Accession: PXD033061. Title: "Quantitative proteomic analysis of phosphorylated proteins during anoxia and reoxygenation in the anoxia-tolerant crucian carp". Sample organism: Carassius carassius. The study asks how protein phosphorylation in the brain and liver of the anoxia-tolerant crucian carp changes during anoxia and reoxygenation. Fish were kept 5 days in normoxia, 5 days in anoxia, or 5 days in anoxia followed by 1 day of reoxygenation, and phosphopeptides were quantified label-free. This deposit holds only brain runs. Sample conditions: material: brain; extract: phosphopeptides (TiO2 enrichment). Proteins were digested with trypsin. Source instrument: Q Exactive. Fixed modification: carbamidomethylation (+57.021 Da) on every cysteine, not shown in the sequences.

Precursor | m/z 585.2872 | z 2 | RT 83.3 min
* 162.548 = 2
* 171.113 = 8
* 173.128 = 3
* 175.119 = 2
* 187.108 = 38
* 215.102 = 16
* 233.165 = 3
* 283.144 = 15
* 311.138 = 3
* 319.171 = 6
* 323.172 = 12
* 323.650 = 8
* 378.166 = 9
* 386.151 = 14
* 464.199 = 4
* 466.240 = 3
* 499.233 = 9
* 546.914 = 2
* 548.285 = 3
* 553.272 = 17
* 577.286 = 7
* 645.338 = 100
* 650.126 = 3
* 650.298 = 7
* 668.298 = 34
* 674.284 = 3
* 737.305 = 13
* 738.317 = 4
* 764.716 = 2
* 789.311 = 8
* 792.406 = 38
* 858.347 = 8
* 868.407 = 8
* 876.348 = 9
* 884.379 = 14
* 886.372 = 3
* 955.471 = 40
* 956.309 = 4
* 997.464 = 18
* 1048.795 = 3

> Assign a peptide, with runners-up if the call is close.
#1 DVYFPCQLK	0.98

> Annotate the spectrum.
| m/z | ion |
|---|---|
| 548.285 | y4 |
| 645.338 | y5 |
| 323.172 | y5^2 |
| 792.406 | y6 |
| 955.471 | y7 |
| 215.102 | b2 |
| 378.166 | b3 |
| 187.108 | a2 |
| 283.144 | internal-YF-CO |
| 311.138 | internal-YF |
| 386.151 | internal-PCQ |
| 499.233 | internal-PCQL |